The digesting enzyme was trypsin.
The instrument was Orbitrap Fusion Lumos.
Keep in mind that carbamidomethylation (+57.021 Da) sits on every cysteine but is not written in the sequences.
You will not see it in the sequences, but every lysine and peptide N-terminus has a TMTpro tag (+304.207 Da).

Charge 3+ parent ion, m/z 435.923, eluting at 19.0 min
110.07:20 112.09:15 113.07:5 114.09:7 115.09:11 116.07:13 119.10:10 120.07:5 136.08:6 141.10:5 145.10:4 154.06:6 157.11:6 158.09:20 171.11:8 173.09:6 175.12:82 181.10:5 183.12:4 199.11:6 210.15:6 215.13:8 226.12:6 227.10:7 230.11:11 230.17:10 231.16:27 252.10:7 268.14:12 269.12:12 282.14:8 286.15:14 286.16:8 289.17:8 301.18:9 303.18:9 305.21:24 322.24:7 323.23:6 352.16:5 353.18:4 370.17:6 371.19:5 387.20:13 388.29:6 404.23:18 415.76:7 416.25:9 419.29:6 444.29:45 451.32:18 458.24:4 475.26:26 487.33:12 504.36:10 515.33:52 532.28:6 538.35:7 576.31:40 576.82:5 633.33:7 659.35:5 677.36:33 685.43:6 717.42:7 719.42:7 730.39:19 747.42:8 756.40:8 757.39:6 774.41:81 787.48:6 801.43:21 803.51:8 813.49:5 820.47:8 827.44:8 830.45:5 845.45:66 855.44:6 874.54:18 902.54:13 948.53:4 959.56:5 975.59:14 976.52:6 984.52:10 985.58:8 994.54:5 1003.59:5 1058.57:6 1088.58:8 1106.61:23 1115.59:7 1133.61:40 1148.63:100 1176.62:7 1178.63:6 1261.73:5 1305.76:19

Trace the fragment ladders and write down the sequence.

A precursor at m/z 435.923 with charge 3+ means a neutral mass of 1304.747 Da.

y fragments, read from the C-terminus, starting with one water and one proton (19.018):
y1 175.12: +156.10 = R
y2 303.18: +128.06 = Q
y3 404.23: +101.05 = T
y4 475.26: +71.03 = A
y5 576.31: +101.05 = T
y6 677.36: +101.05 = T
y7 774.41: +97.05 = P
y8 845.45: +71.04 = A
Difference between MH+ and the last y ion: 460.30 = R with the terminal +304.21

b ions, from the N-terminus, starting at a proton (1.007):
b? 902.54: +901.53 = a gap that this step does not resolve
b? 1003.59: +101.05 = T
Gap from the last b ion to MH+ - H2O: 284.15 = perhaps Q + R (order unknown)

matched_peptide = RAPTTATQR; calculated_mass = 1304.749 Da.

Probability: 0.99
Fragment annotation: y1 at 175.12, y2 at 303.18, y3 at 404.23, y4 at 475.26, y5 at 576.31, y6 at 677.36, y7 at 774.41, y8 at 845.45, b1++ at 231.16, b5++ at 416.25, b6 at 902.54, b7 at 1003.59, y1-H2O at 157.11, y1-NH3 at 158.09, y2-NH3 at 286.15, y3-NH3 at 387.20, y4-NH3 at 458.24, y6-H2O at 659.35, y7-H2O at 756.40, y7-NH3 at 757.39, y8-H2O at 827.44, b2-NH3 at 515.33, b5-H2O at 813.49, b7-H2O at 985.58, a2 at 504.36, a6 at 874.54, a7 at 975.59, parent at 1305.76, internal TA-CO at 145.10, internal PT-CO at 171.11, internal TA at 173.09, internal PT-H2O at 181.10, internal PT at 199.11, internal TQ at 230.11, internal APTT at 371.19, immonium R-NH3 at 112.09